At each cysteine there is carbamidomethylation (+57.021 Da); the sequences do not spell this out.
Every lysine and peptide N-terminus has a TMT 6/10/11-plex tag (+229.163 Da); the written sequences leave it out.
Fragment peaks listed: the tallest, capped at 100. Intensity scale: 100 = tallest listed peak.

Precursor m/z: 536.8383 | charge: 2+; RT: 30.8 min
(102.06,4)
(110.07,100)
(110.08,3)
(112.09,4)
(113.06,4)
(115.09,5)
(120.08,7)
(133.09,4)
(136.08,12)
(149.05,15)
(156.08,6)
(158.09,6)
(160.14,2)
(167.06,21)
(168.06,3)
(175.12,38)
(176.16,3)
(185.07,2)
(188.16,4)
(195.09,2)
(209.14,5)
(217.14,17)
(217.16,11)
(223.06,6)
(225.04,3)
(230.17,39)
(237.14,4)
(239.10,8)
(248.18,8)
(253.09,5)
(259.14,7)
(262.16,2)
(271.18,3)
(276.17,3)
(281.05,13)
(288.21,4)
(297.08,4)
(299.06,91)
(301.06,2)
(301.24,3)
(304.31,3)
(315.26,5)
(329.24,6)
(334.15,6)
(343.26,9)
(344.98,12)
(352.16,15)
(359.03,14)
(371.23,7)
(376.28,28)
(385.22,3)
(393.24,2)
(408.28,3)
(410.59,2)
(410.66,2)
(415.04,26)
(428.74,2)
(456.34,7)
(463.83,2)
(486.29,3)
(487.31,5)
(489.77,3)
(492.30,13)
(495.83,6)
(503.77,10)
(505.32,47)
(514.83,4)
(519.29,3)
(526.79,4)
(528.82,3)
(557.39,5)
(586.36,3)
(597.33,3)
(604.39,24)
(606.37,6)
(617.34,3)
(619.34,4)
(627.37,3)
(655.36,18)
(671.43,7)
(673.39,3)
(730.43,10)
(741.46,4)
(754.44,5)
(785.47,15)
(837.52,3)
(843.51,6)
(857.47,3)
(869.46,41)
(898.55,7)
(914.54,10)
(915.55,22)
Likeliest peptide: LLTNNIR (90%)
Modifications: only the fixed ones
Elemental formula: C44[13C]4H86N13[15N]O13
Theoretical neutral mass: 1071.6603 Da
Share of listed intensity explained: 17%
Bonds covered: 6 of 6
From protein: Elongin-A (Eloa, Q63187)
Position in protein: 642-648
Neutral mass: 1071.662 Da
Explained peaks: y1 175.12, y2 288.21, y5 617.34, y6 730.43, b1 343.26, b2 456.34, b3 557.39, b4 671.43, b5 785.47, b6 898.55, y1-NH3 158.09, y2-NH3 271.18, y3-NH3 385.22, a1 315.26, Imm-R-NH3 112.09, cleaved tag 230.17
Probable co-eluting peptide: VYYVDHVEK/3 at m/z 537.30, with y1 376.28, y2 505.32, y3 604.39, b3 655.36, b4 754.44, b5 869.46

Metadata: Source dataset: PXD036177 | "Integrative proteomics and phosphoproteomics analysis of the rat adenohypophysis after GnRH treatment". The material is from Rattus norvegicus. Sample conditions: material: adenohypophysis; multiplexed conditions: negative control and GnRH (gonadorelin) treated. Cleavage enzyme: trypsin. The instrument in this experiment was Q Exactive HF; ions were fragmented by HCD.